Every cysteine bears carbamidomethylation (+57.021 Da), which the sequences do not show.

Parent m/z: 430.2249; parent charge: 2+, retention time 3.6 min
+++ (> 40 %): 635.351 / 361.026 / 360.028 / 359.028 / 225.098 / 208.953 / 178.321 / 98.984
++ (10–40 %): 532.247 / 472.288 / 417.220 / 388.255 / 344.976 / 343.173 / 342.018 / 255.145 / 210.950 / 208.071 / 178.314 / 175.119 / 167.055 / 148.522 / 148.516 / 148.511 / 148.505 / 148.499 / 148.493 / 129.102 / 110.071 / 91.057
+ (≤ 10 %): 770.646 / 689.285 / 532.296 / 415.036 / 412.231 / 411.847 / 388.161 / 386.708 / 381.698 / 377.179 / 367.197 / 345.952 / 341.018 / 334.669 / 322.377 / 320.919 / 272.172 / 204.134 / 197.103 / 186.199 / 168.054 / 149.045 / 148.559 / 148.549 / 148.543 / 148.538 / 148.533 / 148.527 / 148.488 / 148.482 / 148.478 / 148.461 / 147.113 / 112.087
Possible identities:
  SHYVTPR (0.95)
Formula: C38H58N12O11
Calculated monoisotopic mass: 858.4348 Da
Observed mass: 858.435 Da
Order not fixed by the main ion series: V4-T5
Ion assignments:
ion	m/z
immonium H	110.071
immonium R-NH3	112.087
y1	175.119
a2	197.103
b2	225.098
y2-NH3	255.145
y2	272.172
b6²⁺	343.173
y6²⁺	386.708
b3	388.161
y4	472.288
y5	635.351

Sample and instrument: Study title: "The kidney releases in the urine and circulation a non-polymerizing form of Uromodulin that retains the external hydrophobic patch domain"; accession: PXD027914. The sample was digested using trypsin. These are HCD spectra.